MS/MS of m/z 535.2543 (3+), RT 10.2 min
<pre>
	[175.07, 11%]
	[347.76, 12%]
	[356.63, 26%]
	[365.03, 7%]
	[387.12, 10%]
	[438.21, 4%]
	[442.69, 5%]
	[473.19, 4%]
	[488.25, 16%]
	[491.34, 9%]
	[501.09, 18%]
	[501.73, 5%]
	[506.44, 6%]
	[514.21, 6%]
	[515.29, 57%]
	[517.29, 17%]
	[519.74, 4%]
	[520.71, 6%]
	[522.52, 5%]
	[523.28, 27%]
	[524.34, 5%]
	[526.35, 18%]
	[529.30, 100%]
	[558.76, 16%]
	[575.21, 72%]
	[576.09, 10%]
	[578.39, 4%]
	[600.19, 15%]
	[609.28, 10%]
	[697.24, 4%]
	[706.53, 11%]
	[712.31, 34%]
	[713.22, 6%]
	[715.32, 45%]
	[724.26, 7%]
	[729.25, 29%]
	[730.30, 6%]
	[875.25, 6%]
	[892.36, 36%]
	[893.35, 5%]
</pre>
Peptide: (tmt)-AC(cam)NPGYHSTPDR
Estimated probability: 99%
PTMs: a TMT 6/10/11-plex tag on the N-terminus and carbamidomethylation on C2
Chemical formula: C64[13C]4H103N20[15N]O22S
Precursor mass error: -0.1 ppm
Share of listed intensity explained: 75%
Protein match: Fibrillin-1 (FBN1, P35555)
Protein positions: 1181-1192
Species: Homo sapiens
Observed mass: 1602.741 Da
Termini: one end was not made by the enzyme
Assignments:
175.07 → y1+
387.12 → y3+
488.25 → y4+
712.31 → y6+
356.63 → y6++
875.25 → y7+
729.25 → b5+
892.36 → b6+
558.76 → b8++
609.28 → b9++
715.32 → b11++
347.76 → y6-H2O++
600.19 → b9-H2O++
706.53 → b11-H2O++
515.29 → y9++ or b7++
575.21 → y5+ or b3+
529.30 → precursor-H2O+++
713.22 → y6+ isotope
730.30 → b5+ isotope
893.35 → b6+ isotope

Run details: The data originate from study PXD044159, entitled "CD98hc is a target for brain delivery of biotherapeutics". The analysed material came from Homo sapiens. Enzyme: trypsin. Fragment spectra were generated by CID and measured on Orbitrap Fusion. The fragment scans are low resolution (about ±0.5 m/z).